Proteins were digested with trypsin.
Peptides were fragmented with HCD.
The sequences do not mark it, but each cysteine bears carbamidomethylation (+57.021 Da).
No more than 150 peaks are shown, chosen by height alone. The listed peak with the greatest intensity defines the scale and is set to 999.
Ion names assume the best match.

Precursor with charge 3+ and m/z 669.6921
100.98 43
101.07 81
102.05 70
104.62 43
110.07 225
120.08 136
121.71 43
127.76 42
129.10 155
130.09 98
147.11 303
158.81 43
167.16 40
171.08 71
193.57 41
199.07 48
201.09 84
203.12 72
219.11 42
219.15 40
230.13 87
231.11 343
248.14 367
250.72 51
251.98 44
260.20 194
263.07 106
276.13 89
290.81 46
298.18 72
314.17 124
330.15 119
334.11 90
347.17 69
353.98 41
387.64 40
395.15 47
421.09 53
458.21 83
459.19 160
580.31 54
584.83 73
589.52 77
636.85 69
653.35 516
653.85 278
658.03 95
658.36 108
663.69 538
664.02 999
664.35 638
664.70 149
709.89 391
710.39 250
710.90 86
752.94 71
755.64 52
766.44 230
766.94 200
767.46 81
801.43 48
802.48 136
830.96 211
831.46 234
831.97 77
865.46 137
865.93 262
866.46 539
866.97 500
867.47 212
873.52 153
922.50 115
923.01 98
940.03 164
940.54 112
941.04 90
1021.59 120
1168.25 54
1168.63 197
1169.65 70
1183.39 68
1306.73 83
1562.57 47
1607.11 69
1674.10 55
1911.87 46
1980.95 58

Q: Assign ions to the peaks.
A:
* 101.07 = a1
* 102.05 = imm(E)
* 110.07 = imm(H)
* 120.08 = imm(F)
* 129.10 = y1-18
* 130.09 = y1-17
* 147.11 = y1
* 201.09 = int(AE)
* 219.11 = int(FA)
* 248.14 = a2
* 260.20 = y2
* 276.13 = b2
* 314.17 = int(AEI)
* 330.15 = b3-17
* 347.17 = b3
* 458.21 = b4-18
* 459.19 = b4-17
* 584.83 = y9(2+)
* 653.35 = y10(2+)
* 653.85 = y10(2+) isotope
* 663.69 = prec-18(3+)
* 664.02 = prec-17(3+)
* 664.35 = prec-17(3+) isotope
* 709.89 = y11(2+)
* 710.39 = y11(2+) isotope
* 766.44 = y12(2+)
* 766.94 = y12(2+) isotope
* 830.96 = y13(2+)
* 831.46 = y13(2+) isotope
* 865.93 = b14-17(2+)
* 866.46 = y14(2+)
* 1168.63 = y9

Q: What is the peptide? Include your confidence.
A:
  QFAEILHFTLRFDELK | 0.99

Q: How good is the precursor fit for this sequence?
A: theoretical_mz=669.6948; error=-4.0 ppm.